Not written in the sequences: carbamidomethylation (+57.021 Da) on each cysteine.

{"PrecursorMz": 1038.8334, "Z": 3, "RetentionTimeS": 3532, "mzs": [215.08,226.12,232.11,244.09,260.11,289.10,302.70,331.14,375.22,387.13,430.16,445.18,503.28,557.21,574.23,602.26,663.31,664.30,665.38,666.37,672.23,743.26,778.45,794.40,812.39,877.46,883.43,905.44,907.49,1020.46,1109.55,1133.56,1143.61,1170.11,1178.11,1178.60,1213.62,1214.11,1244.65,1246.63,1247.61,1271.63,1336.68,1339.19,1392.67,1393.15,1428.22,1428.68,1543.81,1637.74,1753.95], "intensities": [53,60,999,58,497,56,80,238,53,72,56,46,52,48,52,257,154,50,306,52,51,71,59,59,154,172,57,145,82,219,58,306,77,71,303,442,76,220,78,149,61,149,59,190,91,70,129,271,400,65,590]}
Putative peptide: CVANEDAPECSKPLPSIILDEICQVEK
ID confidence: very high
Elemental formula: C131H216N34O47S3
Explained intensity: 65%
Precursor neutral mass: 3113.478 Da
Stretches of unproven order: C1-V2, P8-K12, P13-L14, P15-I17, E21-I22, V25-K27
What each peak is:
a2+: 232.11
internal NE: 244.09
b2+: 260.11
internal CQ: 289.10
b3+: 331.14
y3+: 375.22
internal PEC: 387.13
internal ANED: 430.16
b4+: 445.18
y4+: 503.28
b5-NH3+: 557.21
b5+: 574.23
internal PECSK: 602.26
y5+: 663.31
b6-NH3+: 672.23
b7-NH3+: 743.26
y15++: 877.46
y7+: 905.44
y8+: 1020.46
y9+: 1133.56
y20++: 1178.11
y21++: 1213.62
y10+: 1246.63
y24++: 1392.67
y25++: 1428.22
y13+: 1543.81
y15+: 1753.95

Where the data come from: Protease: trypsin. Instrument: Q Exactive HF.